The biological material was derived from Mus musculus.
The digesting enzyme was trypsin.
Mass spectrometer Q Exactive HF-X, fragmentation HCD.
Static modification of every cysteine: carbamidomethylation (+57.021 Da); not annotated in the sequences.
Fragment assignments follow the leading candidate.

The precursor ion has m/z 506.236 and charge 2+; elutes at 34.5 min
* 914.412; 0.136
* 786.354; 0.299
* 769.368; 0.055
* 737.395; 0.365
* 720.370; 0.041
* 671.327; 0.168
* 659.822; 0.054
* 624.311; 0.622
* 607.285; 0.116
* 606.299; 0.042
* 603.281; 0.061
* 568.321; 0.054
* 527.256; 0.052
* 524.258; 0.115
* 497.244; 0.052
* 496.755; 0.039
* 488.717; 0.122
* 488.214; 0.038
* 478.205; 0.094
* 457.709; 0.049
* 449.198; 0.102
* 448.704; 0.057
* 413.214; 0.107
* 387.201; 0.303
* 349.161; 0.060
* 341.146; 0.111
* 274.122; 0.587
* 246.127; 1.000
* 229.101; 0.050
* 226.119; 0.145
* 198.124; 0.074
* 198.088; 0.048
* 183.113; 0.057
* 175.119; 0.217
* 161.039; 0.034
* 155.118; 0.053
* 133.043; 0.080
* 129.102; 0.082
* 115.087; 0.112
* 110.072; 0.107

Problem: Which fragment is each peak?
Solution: 387.20 (y3), 786.35 (y6), 175.12 (y1), 671.33 (y5), 226.12 (b2), 914.41 (y7), 524.26 (y4), 341.15 (b3), 110.07 (immonium H), 449.20 (y7-17(2+)), 198.12 (a2), 448.70 (y7-18(2+)), 457.71 (y7(2+)), 488.21 (b4)

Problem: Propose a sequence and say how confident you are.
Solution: PQDFHPDR
Confidence: 0.99
Alternative assignments: none found